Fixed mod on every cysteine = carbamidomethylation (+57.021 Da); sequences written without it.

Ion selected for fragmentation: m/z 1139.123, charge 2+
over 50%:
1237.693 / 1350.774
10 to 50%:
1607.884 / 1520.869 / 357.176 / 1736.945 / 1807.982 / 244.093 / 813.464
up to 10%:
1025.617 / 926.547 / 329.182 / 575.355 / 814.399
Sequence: GGELLAESGILPDVLHTSLLSR
How sure: tentative
Alternatives: GGELLAESGLLPDVLHTSLLSR [tentative]
Precursor neutral mass: 2276.231 Da
Identified fragments, assuming the first: y5 at 575.355, y7 at 813.464, y8 at 926.547, y9 at 1025.617, y11 at 1237.693, y12 at 1350.774, y14 at 1520.869, y15 at 1607.884, y16 at 1736.945, y17 at 1807.982, b3 at 244.093, b4 at 357.176, b9 at 814.399, a4 at 329.182

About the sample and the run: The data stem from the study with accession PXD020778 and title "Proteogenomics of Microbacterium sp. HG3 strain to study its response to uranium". Derived from Microbacterium sp. Experimental condition: strain: HG3. The protein sample was treated with trypsin for digestion. For these measurements the instrument was Q Exactive HF.